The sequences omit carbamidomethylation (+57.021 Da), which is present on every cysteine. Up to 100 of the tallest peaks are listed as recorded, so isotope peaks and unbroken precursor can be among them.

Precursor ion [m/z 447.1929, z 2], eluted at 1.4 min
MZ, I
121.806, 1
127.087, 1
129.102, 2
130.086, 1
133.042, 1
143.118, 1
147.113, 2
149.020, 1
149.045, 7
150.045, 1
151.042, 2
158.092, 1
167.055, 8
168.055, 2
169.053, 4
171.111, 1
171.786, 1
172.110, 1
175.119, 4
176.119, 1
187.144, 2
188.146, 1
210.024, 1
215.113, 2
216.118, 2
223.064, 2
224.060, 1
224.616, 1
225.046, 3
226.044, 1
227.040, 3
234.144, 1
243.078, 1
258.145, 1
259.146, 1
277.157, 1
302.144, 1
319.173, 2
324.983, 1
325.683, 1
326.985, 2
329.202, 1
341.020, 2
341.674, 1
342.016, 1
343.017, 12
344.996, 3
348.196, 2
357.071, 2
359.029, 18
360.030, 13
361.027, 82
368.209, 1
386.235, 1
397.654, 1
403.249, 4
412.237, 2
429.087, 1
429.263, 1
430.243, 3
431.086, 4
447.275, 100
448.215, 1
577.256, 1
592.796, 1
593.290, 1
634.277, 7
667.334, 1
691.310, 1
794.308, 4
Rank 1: VCGEEGSR
Probability: 90%
Calculated monoisotopic mass: 892.3709 Da | Precursor error: +0.4 ppm | Backbone bonds with an ion: 5 of 7 | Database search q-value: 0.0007 | Protein match: Epidermal growth factor receptor kinase substrate 8-like protein 2 (Eps8l2, Q99K30) | Location: 672-679 | Organism: Mus musculus
Peaks accounted for: y6+ 634.277; y7+ 794.308; y1+ 175.119; y3+ 319.173; y1-NH3+ 158.092; y5+ 577.256; y7++ 397.654; y3-NH3+ 302.144; immonium C(cam) 133.042

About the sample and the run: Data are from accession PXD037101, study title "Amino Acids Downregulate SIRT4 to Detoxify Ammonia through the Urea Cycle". Taxonomy: Mus musculus. The study asks how amino acids regulate ammonia removal and shows that SIRT4 removes lysine carbamylation from ornithine transcarbamylase (OTC K307) to inactivate it. These two runs are carbamyl-lysine-enriched peptide analyses of mouse liver, used to screen for carbamylated proteins. Sample details: material: liver; extract: carbamyl-lysine peptide immunoenrichment. Proteins were cut into peptides with trypsin. Acquisition: HCD on Orbitrap Fusion Lumos.